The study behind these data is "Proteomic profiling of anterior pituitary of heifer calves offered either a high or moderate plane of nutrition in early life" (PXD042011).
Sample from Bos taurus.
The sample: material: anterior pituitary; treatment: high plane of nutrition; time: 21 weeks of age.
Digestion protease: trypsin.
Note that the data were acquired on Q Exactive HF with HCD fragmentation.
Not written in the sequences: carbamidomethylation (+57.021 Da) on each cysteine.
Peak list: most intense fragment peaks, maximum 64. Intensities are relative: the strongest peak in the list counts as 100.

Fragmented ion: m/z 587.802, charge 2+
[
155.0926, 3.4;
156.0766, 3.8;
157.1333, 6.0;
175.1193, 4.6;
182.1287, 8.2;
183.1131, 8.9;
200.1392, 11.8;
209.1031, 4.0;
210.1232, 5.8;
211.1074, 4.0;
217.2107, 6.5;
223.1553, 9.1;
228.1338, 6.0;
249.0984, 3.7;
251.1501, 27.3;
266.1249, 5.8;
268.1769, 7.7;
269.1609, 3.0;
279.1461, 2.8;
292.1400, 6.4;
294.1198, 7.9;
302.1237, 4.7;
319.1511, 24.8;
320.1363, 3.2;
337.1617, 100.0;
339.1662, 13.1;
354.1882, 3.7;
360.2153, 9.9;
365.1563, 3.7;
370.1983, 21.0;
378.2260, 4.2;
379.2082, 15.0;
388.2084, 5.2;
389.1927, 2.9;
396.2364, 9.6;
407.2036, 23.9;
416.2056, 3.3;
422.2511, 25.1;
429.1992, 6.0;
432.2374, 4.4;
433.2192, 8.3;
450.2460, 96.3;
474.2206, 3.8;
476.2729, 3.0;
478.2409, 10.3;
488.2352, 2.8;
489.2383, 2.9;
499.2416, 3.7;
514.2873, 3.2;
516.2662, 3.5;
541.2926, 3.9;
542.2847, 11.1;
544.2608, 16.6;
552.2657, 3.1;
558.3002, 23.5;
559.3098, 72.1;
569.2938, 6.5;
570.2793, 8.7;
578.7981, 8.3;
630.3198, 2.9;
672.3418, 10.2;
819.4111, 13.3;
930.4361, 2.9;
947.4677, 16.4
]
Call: QVQFNPGQTR, confident, 99%
Calculated mass: 1173.5891 Da; Bonds covered: 5 of 9; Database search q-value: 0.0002; Organism: Bos taurus; Observed mass: 1173.589 Da; Stretches of unproven order: Q1-V2, P6-T9
Peak annotations:
y1: 175.1193
a2: 200.1392
b2-H2O: 210.1232
b2-NH3: 211.1074
b2: 228.1338
b3-NH3: 339.1662
y5: 558.3002
p-H2O(2+): 578.7981
y6: 672.3418
y7: 819.4111
y8-NH3: 930.4361
y8: 947.4677